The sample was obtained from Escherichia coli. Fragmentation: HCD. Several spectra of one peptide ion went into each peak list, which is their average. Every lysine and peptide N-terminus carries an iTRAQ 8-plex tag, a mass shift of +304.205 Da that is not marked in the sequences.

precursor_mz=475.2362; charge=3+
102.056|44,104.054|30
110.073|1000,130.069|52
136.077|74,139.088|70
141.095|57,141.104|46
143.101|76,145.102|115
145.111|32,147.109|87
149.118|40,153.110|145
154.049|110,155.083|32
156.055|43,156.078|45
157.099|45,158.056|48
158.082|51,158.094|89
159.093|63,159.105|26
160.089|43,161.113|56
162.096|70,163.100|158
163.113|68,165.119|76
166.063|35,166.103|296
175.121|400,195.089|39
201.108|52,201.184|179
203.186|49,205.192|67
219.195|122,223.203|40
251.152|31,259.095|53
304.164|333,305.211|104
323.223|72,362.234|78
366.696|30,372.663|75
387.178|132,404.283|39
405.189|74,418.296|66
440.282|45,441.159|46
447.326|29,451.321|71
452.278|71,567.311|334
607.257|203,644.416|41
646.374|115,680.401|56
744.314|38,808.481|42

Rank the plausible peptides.
FDLHGMDER
P(correct): 99%
Not ruled out: none

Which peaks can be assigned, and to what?
y1: 175.121
y2: 304.164
y5: 607.257
y6: 744.314
y6^2: 372.663
b2: 567.311
b3: 680.401
y1-NH3: 158.094
internal HG: 195.089
internal LH: 251.152
internal HGMD: 441.159
imm(E): 102.056
imm(M): 104.054
imm(H): 110.073
whole tag: 305.211

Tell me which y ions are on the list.
y1, y2, y5 and y6.

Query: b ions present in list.
b2 and b3.

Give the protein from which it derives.
NADH-quinone oxidoreductase subunit C/D (nuoC, P33599), residues 71 to 79.